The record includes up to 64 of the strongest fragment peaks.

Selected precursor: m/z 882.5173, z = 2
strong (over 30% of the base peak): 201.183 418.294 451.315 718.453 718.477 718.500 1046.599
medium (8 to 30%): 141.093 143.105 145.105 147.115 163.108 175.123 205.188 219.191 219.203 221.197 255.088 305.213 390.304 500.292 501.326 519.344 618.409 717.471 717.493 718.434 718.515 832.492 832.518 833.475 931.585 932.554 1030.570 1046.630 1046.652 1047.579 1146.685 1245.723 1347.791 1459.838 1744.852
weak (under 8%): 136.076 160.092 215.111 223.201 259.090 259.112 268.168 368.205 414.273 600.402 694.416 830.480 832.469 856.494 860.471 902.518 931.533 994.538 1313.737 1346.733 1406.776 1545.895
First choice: [+304.2054]-LTVVDVDPGLK[+304.2054]
ID confidence: 99%
PTMs: an iTRAQ 8-plex tag on the N-terminus and an iTRAQ 8-plex tag on K11; Formula: C66[13C]14H138N18[15N]2O23; Error: -25.7 ppm; Share of listed intensity explained: 49%; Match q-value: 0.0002
Marked peaks: {"451.32": "y(1)", "718.48": "y(4)", "833.48": "y(5)", "932.55": "y(6)", "1047.58": "y(7)", "1146.69": "y(8)", "1245.72": "y(9)", "1346.73": "y(10)", "418.29": "b(1)", "519.34": "b(2)", "618.41": "b(3)", "717.47": "b(4)", "832.52": "b(5)", "931.59": "b(6)", "1046.60": "b(7)", "1313.74": "b(10)", "1030.57": "y(7)-NH3", "501.33": "b(2)-H2O", "600.40": "b(3)-H2O", "390.30": "a(1)", "268.17": "internal PGL", "305.21": "intact tag"}

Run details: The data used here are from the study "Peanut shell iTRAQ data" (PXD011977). The analysed material came from Arachis hypogaea. Enzyme used for proteolysis: trypsin. Spectra from TripleTOF 5600.